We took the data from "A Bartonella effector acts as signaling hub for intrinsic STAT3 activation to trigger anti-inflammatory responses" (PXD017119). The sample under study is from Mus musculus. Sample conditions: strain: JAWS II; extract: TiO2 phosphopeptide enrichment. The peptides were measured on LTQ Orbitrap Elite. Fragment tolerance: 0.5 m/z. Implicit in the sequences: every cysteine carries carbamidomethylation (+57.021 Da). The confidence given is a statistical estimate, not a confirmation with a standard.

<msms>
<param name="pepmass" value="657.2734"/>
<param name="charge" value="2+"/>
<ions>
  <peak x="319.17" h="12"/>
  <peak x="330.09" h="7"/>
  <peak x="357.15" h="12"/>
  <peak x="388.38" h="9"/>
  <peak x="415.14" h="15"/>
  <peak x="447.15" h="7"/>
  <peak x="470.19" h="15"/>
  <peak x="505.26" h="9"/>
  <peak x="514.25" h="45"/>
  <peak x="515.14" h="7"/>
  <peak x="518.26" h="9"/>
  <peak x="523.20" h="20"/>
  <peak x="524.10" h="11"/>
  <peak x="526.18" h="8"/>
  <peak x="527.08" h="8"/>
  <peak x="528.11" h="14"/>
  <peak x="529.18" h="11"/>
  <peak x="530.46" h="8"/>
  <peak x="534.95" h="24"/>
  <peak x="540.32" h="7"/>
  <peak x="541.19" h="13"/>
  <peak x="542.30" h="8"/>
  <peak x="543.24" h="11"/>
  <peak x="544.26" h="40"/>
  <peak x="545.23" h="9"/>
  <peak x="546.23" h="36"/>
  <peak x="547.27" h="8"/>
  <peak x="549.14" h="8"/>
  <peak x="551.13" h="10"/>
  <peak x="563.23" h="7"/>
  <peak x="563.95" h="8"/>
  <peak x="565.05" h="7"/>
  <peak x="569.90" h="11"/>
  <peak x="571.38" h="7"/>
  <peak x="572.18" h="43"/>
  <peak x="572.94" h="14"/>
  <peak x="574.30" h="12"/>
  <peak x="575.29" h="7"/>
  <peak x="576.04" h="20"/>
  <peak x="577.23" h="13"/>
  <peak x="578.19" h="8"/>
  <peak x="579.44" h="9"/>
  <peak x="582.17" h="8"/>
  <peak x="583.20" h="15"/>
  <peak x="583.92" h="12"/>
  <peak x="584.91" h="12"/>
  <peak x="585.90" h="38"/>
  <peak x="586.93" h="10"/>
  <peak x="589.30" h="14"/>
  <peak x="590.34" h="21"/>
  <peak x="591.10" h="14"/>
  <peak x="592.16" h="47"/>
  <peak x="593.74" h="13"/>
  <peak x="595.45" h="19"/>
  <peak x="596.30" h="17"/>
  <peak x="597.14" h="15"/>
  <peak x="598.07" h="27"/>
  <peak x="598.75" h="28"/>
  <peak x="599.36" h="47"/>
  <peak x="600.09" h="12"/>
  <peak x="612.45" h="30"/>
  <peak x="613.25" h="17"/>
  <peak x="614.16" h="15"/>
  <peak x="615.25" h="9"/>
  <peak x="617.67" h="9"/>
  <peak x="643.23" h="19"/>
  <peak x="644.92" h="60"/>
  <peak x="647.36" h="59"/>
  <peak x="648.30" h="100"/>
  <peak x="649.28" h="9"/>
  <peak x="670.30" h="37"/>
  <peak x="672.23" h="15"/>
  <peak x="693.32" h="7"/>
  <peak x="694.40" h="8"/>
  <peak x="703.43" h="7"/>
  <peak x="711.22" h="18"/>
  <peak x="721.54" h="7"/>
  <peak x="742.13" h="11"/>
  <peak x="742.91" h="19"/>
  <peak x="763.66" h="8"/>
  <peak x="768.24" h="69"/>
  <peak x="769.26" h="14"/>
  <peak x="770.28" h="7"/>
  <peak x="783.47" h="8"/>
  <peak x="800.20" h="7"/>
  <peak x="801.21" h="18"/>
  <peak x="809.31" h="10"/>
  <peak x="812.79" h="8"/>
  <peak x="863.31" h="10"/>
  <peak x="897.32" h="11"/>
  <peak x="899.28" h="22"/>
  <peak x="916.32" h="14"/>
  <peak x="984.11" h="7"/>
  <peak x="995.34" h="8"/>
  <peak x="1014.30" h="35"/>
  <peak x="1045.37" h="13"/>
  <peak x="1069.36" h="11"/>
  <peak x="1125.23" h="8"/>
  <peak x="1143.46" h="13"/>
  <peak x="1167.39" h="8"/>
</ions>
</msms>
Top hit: AVEDMGS(+79.97)PQTAK - almost certain
Mods: phosphorylation on S7 | Formula: C50H85N14O23PS | Share of listed intensity explained: 34% | Cleavages seen: 9 of 11 | Organism: Mus musculus | Measured neutral mass: 1312.532 Da | Residues the ladder does not order: A1-V2, T10-A11
Ion assignments: 319.17 y3 | 415.14 b4 | 447.15 y4 | 526.18 y5-H2O | 528.11 b5-H2O | 544.26 y5 | 545.23 y5 13C | 546.23 b5 | 547.27 b5 13C | 563.23 y10-H2O++ | 572.18 y10++ | 648.30 precursor-H2O++ | 670.30 y7-H3PO4 | 672.23 b7-H3PO4 | 693.32 y6-H2O | 711.22 y6 | 768.24 y7 | 897.32 b9-H3PO4 | 899.28 y8 | 916.32 y9-H3PO4 | 995.34 b9 | 1014.30 y9 | 1045.37 y10-H3PO4 | 1069.36 b11-H3PO4 | 1143.46 y10 | 1167.39 b11